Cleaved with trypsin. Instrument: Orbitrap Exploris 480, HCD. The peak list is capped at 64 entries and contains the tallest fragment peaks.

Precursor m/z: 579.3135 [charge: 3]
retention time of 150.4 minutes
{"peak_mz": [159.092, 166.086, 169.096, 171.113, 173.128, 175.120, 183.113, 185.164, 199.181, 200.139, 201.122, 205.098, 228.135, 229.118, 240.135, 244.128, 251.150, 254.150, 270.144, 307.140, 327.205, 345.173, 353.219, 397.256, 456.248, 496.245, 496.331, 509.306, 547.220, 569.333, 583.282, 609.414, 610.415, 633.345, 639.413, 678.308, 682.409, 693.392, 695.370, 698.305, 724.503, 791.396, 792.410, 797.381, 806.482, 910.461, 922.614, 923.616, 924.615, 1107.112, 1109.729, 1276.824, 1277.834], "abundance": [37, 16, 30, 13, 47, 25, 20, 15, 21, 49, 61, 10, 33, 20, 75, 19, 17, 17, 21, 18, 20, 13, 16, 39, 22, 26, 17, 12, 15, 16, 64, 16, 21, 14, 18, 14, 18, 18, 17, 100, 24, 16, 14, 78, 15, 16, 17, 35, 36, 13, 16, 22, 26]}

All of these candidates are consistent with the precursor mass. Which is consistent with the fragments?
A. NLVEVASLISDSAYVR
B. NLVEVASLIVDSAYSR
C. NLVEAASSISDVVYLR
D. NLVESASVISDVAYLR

(B)
Matched b and y ions by option: 6 for A, 9 for B, 4 for C and 4 for D.

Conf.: very high
Marked peaks:
| m/z | ion |
|---|---|
| 175.120 | y(1) |
| 200.139 | a(2) |
| 228.135 | b(2) |
| 327.205 | b(3) |
| 456.248 | b(4) |
| 496.245 | y(4) |
| 583.282 | y(5) |
| 695.370 | b(7)-H2O |
| 698.305 | y(6) |
| 797.381 | y(7) |
| 910.461 | y(8) |